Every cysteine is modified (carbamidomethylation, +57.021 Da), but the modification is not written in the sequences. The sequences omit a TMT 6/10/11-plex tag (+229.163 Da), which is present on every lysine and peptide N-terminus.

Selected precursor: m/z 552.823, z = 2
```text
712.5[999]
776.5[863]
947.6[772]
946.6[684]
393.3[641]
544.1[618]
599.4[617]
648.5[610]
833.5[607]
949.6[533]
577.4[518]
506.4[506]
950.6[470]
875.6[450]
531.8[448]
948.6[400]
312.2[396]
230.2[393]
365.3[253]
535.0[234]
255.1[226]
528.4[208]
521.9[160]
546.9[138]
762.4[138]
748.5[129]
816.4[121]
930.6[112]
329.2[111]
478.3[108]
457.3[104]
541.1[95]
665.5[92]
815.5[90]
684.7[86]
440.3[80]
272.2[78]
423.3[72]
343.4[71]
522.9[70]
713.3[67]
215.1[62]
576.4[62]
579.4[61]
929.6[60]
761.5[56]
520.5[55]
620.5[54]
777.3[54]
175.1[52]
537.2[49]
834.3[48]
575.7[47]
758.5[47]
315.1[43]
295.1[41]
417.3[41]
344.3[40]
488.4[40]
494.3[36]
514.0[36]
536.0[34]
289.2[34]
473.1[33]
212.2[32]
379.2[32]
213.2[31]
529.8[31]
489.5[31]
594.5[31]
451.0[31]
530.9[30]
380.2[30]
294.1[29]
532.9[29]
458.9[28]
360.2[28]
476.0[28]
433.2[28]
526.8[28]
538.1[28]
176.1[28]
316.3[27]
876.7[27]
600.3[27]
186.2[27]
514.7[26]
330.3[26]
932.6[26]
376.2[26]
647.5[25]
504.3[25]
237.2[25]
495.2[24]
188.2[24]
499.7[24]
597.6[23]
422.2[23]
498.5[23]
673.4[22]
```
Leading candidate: YIAAQGPR
Certainty: 0.99
Close rivals: nothing close
Molecular formula: C47[13C]4H82N13[15N]O13
Calculated monoisotopic mass: 1103.6290 Da
Matched intensity: 51%
Cleavages seen: 7 of 7
Precursor neutral mass: 1103.631 Da
Peaks accounted for:
ion	m/z
y7	712.5
b5	776.5
b1	393.3
p-H2O^2	544.1
y6	599.4
b4	648.5
b6	833.5
b3	577.4
b2	506.4
a1	365.3
y2-NH3	255.1
y5	528.4
a5	748.5
b6-NH3	816.4
b7	930.6
y3	329.2
a2	478.3
y4	457.3
b6-H2O	815.5
y4-NH3	440.3
y2	272.2
y7 isotope	713.3
b5 isotope	777.3
y1	175.1
b5-H2O	758.5
b2-H2O	488.4
y6 isotope	600.3

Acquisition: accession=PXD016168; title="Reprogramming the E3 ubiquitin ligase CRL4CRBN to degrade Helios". The sample comes from Homo sapiens. Experimental condition: run type: fraction series; strain: Jurkat; material: cells; health: T-cell acute lymphoblastic leukemia cell line; time: 4 hours; tmt channels: vehicle (DMSO) x3, ALV1 1 µM, ALV2 1 µM; fraction: 11. Digestion: trypsin. Recorded with CID fragmentation (instrument: Orbitrap Fusion Lumos). Fragment masses are of low resolution, good to about 0.5 m/z.